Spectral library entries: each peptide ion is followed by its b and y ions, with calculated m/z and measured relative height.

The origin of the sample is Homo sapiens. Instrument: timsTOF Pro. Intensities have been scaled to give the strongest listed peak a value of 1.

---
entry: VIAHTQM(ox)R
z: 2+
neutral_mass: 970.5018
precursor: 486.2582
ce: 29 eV
x: [421.2558, 450.2129, 551.2606, 650.3621, 688.3195, 759.3566, 872.4407]
abundance: [1.000, 0.211, 0.846, 0.667, 0.837, 0.447, 0.667]
ion: ["b4+", "y3+", "y4+", "b6+", "y5+", "y6+", "y7+"]

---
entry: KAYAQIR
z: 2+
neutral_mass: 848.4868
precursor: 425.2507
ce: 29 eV
x: [363.2027, 416.2616, 487.2987, 562.2984, 650.3621, 675.3824, 721.3992]
abundance: [0.169, 0.235, 0.317, 0.159, 0.558, 0.114, 1.000]
ion: ["b3+", "y3+", "y4+", "b5+", "y5+", "b6+", "y6+"]

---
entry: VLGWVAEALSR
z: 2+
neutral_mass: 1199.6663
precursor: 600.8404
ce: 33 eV
x: [262.1510, 270.1812, 375.2350, 446.2722, 456.2605, 555.3289, 575.3148, 626.3661, 646.3519, 745.4203, 826.4457, 931.4996, 939.5298, 988.5211, 1101.6051]
abundance: [0.232, 0.139, 0.196, 0.252, 0.235, 0.114, 0.518, 0.087, 0.948, 0.949, 0.109, 0.265, 0.137, 1.000, 0.150]
ion: ["y2+", "b3+", "y3+", "y4+", "b4+", "b5+", "y5+", "b6+", "y6+", "y7+", "b8+", "y8+", "b9+", "y9+", "y10+"]

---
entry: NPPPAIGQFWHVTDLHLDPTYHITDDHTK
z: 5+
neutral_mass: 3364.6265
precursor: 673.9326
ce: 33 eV
x: [309.1557, 483.7356, 500.2463, 590.3297, 615.2733, 664.3175, 716.3210, 721.8310, 778.3730, 829.4050, 905.9548, 960.9579, 966.4639, 1296.1193, 1327.6277]
abundance: [0.427, 0.060, 0.387, 0.907, 0.333, 1.000, 0.820, 0.874, 0.540, 0.427, 0.626, 0.580, 0.653, 0.540, 0.260]
ion: ["b3+", "y8++", "y4+", "b6+", "y5+", "y11++", "y6+", "y12++", "y13++", "y7+", "b16++", "y16++", "y8+", "y21++", "y11+"]

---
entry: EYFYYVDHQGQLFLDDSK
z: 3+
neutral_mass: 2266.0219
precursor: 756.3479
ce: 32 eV
x: [293.1132, 440.1816, 464.1987, 511.7613, 577.2828, 644.3200, 701.8335, 724.3512, 751.3677, 832.8994, 837.4352, 865.3767, 914.4310, 987.9653, 1022.5153, 1069.4969, 1150.5739]
abundance: [0.324, 0.536, 0.285, 0.318, 0.575, 0.520, 0.771, 0.503, 0.676, 0.815, 0.357, 0.391, 1.000, 0.637, 0.408, 0.452, 0.235]
ion: ["b2+", "b3+", "y4+", "y9++", "y5+", "y11++", "y12++", "y6+", "y13++", "y14++", "y7+", "b6+", "y15++", "y16++", "y9+", "y17++", "y10+"]

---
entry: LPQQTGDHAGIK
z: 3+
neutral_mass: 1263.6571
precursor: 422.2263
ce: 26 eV
x: [260.1969, 317.2183, 320.6743, 339.2027, 388.2554, 463.7382, 474.7303, 503.2411, 525.3143, 527.7675, 576.2938, 625.3304, 697.3628, 798.4105, 926.4690, 1005.4749, 1054.5276]
abundance: [0.457, 0.391, 0.487, 0.283, 0.561, 0.539, 0.404, 0.209, 0.283, 0.257, 0.752, 0.217, 0.469, 1.000, 0.109, 0.465, 0.183]
ion: ["y2+", "y3+", "y6++", "b3+", "y4+", "y9++", "b9++", "b10++", "y5+", "y10++", "y11++", "b6+", "y7+", "y8+", "y9+", "b10+", "y10+"]